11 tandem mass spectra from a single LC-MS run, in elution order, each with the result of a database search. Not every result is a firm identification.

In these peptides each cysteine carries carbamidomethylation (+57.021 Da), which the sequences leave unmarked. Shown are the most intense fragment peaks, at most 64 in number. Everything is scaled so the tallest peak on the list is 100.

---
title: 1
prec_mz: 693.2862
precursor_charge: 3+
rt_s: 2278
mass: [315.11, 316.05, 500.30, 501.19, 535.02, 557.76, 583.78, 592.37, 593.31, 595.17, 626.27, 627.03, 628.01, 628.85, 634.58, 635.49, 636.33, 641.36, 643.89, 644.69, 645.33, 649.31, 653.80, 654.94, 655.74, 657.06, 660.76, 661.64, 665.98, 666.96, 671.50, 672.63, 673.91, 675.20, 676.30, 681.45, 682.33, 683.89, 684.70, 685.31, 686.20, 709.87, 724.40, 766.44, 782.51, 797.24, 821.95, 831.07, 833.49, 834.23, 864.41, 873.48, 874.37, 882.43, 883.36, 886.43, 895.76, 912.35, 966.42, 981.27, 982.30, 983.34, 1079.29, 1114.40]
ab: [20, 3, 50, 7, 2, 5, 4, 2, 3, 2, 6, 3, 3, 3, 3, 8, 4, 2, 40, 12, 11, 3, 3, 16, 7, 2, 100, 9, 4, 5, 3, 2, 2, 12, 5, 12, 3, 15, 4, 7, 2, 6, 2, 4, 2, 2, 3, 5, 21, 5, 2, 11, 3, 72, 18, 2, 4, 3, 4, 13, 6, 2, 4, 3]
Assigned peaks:
315.11  y3
500.30  y9^2
583.78  y10^2
641.36  y11^2
709.87  y12^2
766.44  y13^2
831.07  y14^2
797.24  b8
912.35  b9
1079.29  b10
666.96  b12^2
724.40  b13^2
882.43  b16^2
966.42  b18^2
592.37  y11-H3PO4^2
981.27  b10-H3PO4
675.20  b13-H3PO4^2
833.49  b16-H3PO4^2
873.48  b16-H2O^2
660.76  precursor-H3PO4^3
982.30  b10-H3PO4 13C
Candidate peptides: {"GGSSEELHDS(+79.97)PRDNSDPAK": "confident, 99%"}
Modified residues: phosphorylation on S10
Backbone bonds with an ion: 10 of 18
Neutral mass: 2076.837 Da
Residues the ladder does not order: G1-E5, P11-R12, N14-D16, P17-A18

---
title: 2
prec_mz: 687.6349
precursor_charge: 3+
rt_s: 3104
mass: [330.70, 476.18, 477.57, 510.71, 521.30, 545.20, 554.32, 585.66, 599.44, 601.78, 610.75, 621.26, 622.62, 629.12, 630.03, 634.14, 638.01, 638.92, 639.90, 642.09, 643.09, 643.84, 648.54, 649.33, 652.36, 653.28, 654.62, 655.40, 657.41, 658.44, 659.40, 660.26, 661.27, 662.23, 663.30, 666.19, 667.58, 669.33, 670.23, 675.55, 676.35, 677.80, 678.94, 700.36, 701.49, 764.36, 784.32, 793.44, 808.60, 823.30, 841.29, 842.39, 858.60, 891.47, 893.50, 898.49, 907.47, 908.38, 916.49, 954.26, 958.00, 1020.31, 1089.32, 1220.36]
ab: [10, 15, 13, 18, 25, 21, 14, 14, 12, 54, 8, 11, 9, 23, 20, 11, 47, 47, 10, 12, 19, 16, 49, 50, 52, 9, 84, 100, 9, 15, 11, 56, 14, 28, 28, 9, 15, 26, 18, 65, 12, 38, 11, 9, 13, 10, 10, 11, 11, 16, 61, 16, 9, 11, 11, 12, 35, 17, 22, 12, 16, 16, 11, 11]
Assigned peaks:
476.18  y4
660.26  y6
330.70  y6^2
841.29  y7
954.26  y8
521.30  y9^2
585.66  y10^2
700.36  y12^2
916.49  y16^2
662.23  b6
891.47  b8
1020.31  b9
510.71  b9^2
554.32  b10^2
1220.36  b11
610.75  b11^2
701.49  b12^2
793.44  b14^2
907.47  b16^2
958.00  b17^2
823.30  y7-H2O
601.78  b11-H2O^2
652.36  b12-H3PO4^2
858.60  b16-H3PO4^2
898.49  b16-H2O^2
545.20  y5-H2O or b10-H2O^2
808.60  y14^2 or b15-H3PO4^2
655.40  precursor-H3PO4^3
661.27  y6 13C
842.39  y7 13C
Candidate peptides: {"TQSESETQESLT(+79.97)PSEVTK": "confident, 98%"}
Modified residues: phosphorylation on T12
Backbone bonds with an ion: 10 of 17
Neutral mass: 2059.883 Da
Residues the ladder does not order: T1-Q2, S3-E6, T7-Q8, P13-S14, E15-V16

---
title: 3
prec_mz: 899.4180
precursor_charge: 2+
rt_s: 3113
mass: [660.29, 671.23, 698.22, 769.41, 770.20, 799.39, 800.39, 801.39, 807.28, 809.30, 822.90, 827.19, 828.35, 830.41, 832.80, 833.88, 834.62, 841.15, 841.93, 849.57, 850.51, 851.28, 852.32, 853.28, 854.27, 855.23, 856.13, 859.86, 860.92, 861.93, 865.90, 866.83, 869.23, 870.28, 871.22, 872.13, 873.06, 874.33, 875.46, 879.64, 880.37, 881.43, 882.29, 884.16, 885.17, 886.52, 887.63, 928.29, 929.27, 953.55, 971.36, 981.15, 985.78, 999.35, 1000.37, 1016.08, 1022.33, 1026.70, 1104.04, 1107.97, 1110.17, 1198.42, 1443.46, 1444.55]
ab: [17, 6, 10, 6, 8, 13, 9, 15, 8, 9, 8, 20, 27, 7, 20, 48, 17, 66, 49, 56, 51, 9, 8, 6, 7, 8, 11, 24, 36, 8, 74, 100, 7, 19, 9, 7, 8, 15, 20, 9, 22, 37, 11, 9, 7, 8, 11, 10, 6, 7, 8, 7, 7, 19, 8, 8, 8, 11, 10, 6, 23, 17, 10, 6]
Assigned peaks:
660.29  y6
827.19  y7
928.29  y8
999.35  y9
1198.42  y11
1443.46  y14
807.28  y16^2
671.23  b8
799.39  b9
870.28  b10
971.36  b11
809.30  y7-H2O
830.41  y8-H3PO4
953.55  b11-H2O
871.22  b10 13C
929.27  y8 13C
1000.37  y9 13C
1444.55  y14 13C
Candidate peptides: {"IAGISSAAQATS(+79.97)PTDEAK": "probable, 90%"}
Modified residues: phosphorylation on S12
Backbone bonds with an ion: 8 of 17
Neutral mass: 1796.821 Da
Residues the ladder does not order: I1-A2, G3-I4, S5-A7, P13-K18

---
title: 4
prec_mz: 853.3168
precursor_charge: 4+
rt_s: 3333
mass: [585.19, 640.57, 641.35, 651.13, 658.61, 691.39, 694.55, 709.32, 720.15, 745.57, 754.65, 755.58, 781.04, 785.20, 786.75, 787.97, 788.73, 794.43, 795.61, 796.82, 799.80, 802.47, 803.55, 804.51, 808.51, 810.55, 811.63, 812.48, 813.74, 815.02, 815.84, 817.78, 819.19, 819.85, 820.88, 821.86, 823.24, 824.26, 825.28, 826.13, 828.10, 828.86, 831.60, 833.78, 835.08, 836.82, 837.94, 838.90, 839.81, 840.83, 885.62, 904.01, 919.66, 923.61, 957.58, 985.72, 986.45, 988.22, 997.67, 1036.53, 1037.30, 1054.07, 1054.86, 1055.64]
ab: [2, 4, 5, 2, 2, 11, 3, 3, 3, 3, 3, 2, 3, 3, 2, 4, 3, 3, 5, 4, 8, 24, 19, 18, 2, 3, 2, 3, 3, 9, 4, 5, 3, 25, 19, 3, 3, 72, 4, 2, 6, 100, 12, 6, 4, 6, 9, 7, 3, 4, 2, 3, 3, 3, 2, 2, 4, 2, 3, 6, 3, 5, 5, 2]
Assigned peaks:
802.47  y14^2
837.94  y15^2
691.39  y18^3
641.35  b6
828.86  precursor-H3PO4^4
Candidate peptides: {"TPTPLMANDS(+79.97)TETS(+79.97)EAGEEEEDHEGDSENK selected as M+1": "unlikely, 10%", "T(+79.97)PTPLMANDSTETS(+79.97)EAGEEEEDHEGDSENK selected as M+1": "unlikely, 10%", "TPT(+79.97)PLMANDSTETS(+79.97)EAGEEEEDHEGDSENK selected as M+1": "unlikely, 5%"}
The site of the modification is ambiguous.
Neutral mass: 3409.238 Da (M+1 peak)

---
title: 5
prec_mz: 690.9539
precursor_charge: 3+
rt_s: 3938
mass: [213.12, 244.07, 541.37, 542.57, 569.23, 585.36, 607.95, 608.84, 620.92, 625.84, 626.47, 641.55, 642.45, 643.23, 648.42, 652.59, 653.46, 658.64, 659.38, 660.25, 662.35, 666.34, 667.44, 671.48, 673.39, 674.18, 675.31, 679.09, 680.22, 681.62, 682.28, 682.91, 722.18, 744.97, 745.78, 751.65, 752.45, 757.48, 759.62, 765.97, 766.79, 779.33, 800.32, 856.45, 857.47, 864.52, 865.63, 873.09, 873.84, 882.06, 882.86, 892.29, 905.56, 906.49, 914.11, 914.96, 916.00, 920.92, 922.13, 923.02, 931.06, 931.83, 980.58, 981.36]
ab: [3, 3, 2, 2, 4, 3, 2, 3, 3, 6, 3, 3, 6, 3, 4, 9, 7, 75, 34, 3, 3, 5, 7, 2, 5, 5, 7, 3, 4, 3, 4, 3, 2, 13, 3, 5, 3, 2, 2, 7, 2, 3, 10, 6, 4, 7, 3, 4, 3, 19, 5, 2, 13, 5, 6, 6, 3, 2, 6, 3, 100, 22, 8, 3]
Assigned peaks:
244.07  y2
569.23  y5
765.97  y13^2
541.37  b5
856.45  b8
905.56  b16-H2O^2
658.64  precursor-H3PO4^3
857.47  b8 13C
Candidate peptides: {"VEQALSEVAS(+79.97)S(+79.97)LQSS(+79.97)APK": "possible, 40%", "VEQALSEVAS(+79.97)S(+79.97)LQS(+79.97)SAPK": "unlikely, 30%"}
The site of the modification is ambiguous.
Neutral mass: 2069.840 Da

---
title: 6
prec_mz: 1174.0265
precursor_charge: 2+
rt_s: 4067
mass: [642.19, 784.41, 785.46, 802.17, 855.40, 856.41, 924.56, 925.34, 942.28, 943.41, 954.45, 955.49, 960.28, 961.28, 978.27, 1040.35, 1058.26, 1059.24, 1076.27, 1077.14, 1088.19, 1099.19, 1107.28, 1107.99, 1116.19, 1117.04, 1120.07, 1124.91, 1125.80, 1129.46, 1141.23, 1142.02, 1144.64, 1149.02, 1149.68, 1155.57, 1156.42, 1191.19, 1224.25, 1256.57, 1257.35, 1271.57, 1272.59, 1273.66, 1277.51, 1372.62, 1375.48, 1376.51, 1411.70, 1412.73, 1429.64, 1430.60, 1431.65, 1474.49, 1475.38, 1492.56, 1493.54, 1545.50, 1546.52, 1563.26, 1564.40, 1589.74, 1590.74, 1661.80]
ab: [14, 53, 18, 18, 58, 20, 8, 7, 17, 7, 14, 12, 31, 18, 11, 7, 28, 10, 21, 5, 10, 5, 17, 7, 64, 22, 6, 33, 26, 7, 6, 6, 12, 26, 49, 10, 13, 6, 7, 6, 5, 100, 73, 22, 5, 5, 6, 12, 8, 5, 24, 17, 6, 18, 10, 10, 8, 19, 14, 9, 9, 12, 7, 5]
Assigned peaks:
784.41  y7
855.40  y8
954.45  y9
1271.57  y12
1372.62  y13
1429.64  y14
1589.74  y15
1088.19  y20^2
1076.27  b10
1492.56  b14
1411.70  y14-H2O
978.27  b10-H3PO4
1058.26  b10-H2O
1375.48  b13-H2O
1474.49  b14-H2O
1545.50  b15-H2O
1124.91  precursor-H3PO4^2
785.46  y7 13C
856.41  y8 13C
1059.24  b10-H2O 13C
1077.14  b10 13C
1272.59  y12 13C
1430.60  y14 13C
1475.38  b14-H2O 13C
1493.54  b14 13C
1546.52  b15-H2O 13C
1590.74  y15 13C
Candidate peptides: {"GDVM(+15.99)S(+79.97)TACGTPGYVAPEVLAQK": "possible, 60%", "GDVM(+15.99)ST(+79.97)ACGTPGYVAPEVLAQK": "unlikely, 30%"}
The site of the modification is ambiguous.
Neutral mass: 2346.038 Da

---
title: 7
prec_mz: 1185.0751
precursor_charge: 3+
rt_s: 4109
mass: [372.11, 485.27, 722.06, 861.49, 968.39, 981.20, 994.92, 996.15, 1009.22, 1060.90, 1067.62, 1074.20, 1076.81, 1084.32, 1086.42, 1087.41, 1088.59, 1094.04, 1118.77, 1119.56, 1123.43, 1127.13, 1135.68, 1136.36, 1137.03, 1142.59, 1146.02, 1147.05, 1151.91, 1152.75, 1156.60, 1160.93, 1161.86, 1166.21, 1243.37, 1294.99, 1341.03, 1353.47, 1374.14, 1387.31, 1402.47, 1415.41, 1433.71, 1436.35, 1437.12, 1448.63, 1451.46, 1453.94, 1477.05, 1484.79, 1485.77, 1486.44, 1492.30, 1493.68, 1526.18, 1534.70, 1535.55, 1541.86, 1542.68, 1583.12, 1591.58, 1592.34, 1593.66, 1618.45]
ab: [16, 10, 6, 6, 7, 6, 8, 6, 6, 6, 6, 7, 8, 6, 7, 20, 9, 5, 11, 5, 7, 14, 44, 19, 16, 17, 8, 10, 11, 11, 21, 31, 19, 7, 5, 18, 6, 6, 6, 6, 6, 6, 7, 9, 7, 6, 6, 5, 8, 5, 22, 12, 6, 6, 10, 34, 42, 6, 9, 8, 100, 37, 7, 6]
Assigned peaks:
372.11  y3
485.27  y4
968.39  y16^2
1402.47  b11
1618.45  b13
1591.58  b26^2
1593.66  y14-H3PO4
1486.44  b25-H3PO4^2
1526.18  b25-H2O^2
1542.68  b26-H3PO4^2
1243.37  a10
1436.35  b24-H3PO4^2 or b23^2
Candidate peptides: {"EVEEDS(+79.97)EDEEMSEDEDDS(+79.97)S(+79.97)GEEEVVIPQK": "possible, 55%", "EVEEDS(+79.97)EDEEMS(+79.97)EDEDDSS(+79.97)GEEEVVIPQK": "unlikely, 20%", "EVEEDS(+79.97)EDEEMS(+79.97)EDEDDS(+79.97)SGEEEVVIPQK": "unlikely, 10%"}
The site of the modification is ambiguous.
Neutral mass: 3552.203 Da

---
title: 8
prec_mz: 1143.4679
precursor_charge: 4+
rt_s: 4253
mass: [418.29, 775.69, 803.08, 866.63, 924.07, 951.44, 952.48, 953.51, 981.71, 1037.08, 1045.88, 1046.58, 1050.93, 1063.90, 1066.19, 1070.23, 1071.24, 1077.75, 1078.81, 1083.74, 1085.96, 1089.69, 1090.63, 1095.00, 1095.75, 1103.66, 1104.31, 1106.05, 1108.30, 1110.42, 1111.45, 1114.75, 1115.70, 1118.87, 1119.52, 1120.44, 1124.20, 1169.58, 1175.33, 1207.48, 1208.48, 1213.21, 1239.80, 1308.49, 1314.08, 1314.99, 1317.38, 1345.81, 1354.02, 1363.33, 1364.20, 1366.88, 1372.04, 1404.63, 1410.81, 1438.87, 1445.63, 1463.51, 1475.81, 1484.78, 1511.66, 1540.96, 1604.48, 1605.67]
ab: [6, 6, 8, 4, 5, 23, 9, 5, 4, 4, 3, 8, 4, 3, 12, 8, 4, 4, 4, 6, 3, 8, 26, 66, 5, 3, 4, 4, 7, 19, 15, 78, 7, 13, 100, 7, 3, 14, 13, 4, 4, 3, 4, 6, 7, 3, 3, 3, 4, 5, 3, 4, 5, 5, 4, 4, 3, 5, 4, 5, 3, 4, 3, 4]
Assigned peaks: nothing assigned
Candidate peptides: unassigned
Neutral mass: 4569.842 Da

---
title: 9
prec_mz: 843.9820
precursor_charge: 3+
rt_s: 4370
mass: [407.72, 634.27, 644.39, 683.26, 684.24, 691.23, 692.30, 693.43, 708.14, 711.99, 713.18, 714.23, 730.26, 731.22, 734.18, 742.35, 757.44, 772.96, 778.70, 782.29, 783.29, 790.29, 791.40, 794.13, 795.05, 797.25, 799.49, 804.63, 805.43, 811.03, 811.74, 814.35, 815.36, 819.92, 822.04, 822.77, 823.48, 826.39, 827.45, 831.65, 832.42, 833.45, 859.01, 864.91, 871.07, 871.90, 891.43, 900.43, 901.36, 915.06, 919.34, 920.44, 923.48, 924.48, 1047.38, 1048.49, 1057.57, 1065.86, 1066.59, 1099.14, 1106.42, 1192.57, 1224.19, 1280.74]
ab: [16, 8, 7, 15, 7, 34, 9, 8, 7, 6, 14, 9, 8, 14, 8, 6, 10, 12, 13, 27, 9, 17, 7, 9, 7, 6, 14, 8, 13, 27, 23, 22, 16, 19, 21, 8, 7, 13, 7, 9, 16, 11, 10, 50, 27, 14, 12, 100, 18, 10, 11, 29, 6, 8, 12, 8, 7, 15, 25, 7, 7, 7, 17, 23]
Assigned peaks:
634.27  y6
691.23  y7
790.29  y8
919.34  y9
1047.38  y11
742.35  b11^2
920.44  b15^2
1106.42  b19^2
1192.57  b21^2
1224.19  b9-NH3
757.44  b13-H3PO4^2
797.25  b13-H2O^2
822.04  b14-H3PO4^2
1057.57  b19-H3PO4^2
692.30  y7 13C
791.40  y8 13C
1048.49  y11 13C
Candidate peptides: {"RDS(+79.97)LT(+79.97)S(+79.97)PEDELGAEVGDEAGDK": "likely, 80%"}
Neutral mass: 2528.924 Da

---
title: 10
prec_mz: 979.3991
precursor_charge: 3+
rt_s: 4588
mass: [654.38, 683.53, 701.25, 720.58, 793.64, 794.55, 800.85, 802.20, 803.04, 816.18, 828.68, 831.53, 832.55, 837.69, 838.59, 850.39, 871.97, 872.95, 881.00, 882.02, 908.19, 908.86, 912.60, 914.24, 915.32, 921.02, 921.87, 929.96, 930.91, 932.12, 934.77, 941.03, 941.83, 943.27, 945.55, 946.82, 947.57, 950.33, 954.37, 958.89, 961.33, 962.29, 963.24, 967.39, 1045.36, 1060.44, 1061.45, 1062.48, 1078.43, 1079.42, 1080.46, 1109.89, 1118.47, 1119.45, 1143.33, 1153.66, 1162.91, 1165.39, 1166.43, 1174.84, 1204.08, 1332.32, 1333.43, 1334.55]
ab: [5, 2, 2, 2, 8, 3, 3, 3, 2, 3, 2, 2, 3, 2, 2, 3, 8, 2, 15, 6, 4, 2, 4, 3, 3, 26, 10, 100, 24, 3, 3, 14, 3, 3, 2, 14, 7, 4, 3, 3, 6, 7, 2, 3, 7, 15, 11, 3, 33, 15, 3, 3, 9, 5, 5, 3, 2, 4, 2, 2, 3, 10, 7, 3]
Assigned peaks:
967.39  y7
1165.39  y9
1332.32  y10
929.96  y16^2
1118.47  y19^2
701.25  b7
816.18  b8
1078.43  b10
921.02  y16-H2O^2
961.33  b9-H2O
881.00  y16-H3PO4^2 or y15^2
946.82  precursor-H3PO4^3
1079.42  b10 13C
1166.43  y9 13C
Candidate peptides: {"TEATQGLDYVPSAGTIS(+79.97)PTS(+79.97)S(+79.97)LEEDK": "possible, 60%", "TEATQGLDYVPSAGTIS(+79.97)PT(+79.97)S(+79.97)SLEEDK": "unlikely, 15%", "TEATQGLDYVPSAGTIS(+79.97)PT(+79.97)SS(+79.97)LEEDK": "unlikely, 10%"}
The site of the modification is ambiguous.
Neutral mass: 2935.175 Da

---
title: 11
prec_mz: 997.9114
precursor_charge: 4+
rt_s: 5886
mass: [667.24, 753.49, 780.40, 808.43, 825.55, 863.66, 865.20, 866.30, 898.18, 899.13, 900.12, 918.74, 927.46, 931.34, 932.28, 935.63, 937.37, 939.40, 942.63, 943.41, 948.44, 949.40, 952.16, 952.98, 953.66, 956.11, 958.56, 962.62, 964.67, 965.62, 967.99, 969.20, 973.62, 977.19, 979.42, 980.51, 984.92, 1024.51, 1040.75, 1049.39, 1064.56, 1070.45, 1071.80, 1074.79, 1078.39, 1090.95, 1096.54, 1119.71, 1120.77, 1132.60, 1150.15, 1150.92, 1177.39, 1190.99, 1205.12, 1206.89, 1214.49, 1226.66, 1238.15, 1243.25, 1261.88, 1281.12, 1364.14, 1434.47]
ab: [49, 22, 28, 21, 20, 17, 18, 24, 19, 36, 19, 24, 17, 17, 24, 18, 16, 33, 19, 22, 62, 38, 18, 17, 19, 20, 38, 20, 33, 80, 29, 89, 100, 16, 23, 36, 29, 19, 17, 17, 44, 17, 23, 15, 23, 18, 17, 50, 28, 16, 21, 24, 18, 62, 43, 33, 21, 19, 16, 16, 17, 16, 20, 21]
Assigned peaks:
667.24  y7
780.40  y8
927.46  y9
939.40  b8
1150.15  b20^2
1206.89  b21^2
973.62  precursor-H3PO4^4
Candidate peptides: {"NMQPTES(+79.97)ADS(+79.97)LVEYGEGDQSIFNEDGSFIGAYTGAK selected as M+1": "unlikely, 15%", "NMQPT(+79.97)ESADS(+79.97)LVEYGEGDQSIFNEDGSFIGAYTGAK selected as M+1": "unlikely, 10%", "NMQPT(+79.97)ES(+79.97)ADSLVEYGEGDQSIFNEDGSFIGAYTGAK selected as M+1": "unlikely, 5%"}
The site of the modification is ambiguous.
Neutral mass: 3987.616 Da (M+1 peak)

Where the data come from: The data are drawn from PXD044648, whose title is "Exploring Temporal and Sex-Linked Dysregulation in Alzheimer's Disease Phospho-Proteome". Sample species: Mus musculus. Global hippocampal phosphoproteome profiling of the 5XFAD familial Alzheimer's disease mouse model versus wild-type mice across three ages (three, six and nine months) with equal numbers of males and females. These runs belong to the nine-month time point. Hippocampus lysed in 2% SDS with protease/phosphatase inhibitors, FASP digestion with LysC/trypsin, C18 desalting, TiO2 phosphopeptide enrichment; 300 ng injected, randomized; NanoAcquity UPLC with Orbitrap Elite LC-MS/MS. Conditions of this sample: material: hippocampus; time: 9 months of age; extract: TiO2-enriched phosphopeptides. The digest was prepared with trypsin. Note that the data were acquired on LTQ Orbitrap Elite with CID fragmentation. Fragment tolerance: 0.5 m/z.